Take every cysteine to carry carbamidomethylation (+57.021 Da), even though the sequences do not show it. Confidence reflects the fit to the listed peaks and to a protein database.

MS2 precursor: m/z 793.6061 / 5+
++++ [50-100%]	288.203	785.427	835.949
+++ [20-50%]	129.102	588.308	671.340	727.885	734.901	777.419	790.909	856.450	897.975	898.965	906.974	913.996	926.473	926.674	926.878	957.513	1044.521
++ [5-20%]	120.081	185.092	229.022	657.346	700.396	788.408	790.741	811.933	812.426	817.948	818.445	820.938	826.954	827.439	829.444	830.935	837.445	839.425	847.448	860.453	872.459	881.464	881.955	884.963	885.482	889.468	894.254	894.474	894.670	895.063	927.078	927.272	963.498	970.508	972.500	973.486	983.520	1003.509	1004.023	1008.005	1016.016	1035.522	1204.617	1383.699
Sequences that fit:
- KLTTPTYGDLNHLVSATM[+15.9949]SGVTTCLRFPGQLNADLR, 90%
Elemental formula: C171H279N49O55S2
Mass error: -1.0 ppm
Cleavages seen: 14 of 35
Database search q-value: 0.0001
Neutral mass: 3962.994 Da
Residues whose order the peaks leave open: K1-N11, M18-V21, T23-C24, L25-F27, P28-G29, Q30-L31, N32-D34, L35-R36
Assigned peaks: imm F at 120.081; y2 at 288.203; y5 at 588.308; b12(2+) at 671.340; y12(2+) at 700.396; b13(2+) at 727.885; b14(2+) at 777.419; b7-NH3 at 788.408; b15-H2O(2+) at 811.933; y7-NH3 at 812.426; b15(2+) at 820.938; y7 at 829.444; y14(2+) at 830.935; b16-H2O(2+) at 847.448; b16(2+) at 856.450; y15-H2O(2+) at 872.459; y15(2+) at 881.464; b17-H2O(2+) at 897.975; b17(2+) at 906.974; y9 at 983.520; b11 at 1204.617

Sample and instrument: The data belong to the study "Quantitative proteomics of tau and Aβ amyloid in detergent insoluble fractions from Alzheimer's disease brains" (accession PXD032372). Sample organism: Homo sapiens. Recorded for this sample: material: frontal cortex; clinical group: Alzheimer's disease. Protein digestion was performed with Lys-N. The spectra come from Orbitrap Eclipse, and fragmentation was by HCD.